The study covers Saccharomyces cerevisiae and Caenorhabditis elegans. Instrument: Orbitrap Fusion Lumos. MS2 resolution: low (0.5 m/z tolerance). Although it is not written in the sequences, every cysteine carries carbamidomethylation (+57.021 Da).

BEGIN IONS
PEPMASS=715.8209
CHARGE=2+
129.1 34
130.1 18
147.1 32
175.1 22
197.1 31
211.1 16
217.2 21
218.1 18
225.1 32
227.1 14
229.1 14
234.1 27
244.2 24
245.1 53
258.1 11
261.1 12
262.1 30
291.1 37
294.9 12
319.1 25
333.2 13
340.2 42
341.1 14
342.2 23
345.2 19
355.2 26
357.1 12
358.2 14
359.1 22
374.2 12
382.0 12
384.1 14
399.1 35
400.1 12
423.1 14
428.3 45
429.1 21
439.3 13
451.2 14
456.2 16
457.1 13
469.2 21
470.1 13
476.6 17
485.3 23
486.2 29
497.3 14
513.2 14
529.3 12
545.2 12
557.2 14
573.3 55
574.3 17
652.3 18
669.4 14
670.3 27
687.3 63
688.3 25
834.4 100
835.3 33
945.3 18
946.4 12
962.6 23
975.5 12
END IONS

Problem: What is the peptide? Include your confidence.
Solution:
1. (-nh3)-QLDEQFNSSHSR [0.99]

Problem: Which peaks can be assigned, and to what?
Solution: y1 (175.1), a2 (197.1), b2 (225.1), y2-H2O (244.2), y2-NH3 (245.1), y2 (262.1), b3 (340.2), y3 (399.1), y3 isotope (400.1), b4-H2O (451.2), b4 (469.2), y4 (486.2), y5 (573.3), y5 isotope (574.3), y6-NH3 (670.3), y6 (687.3), y6 isotope (688.3), y7 (834.4), y7 isotope (835.3), b8 (945.3), b8 isotope (946.4)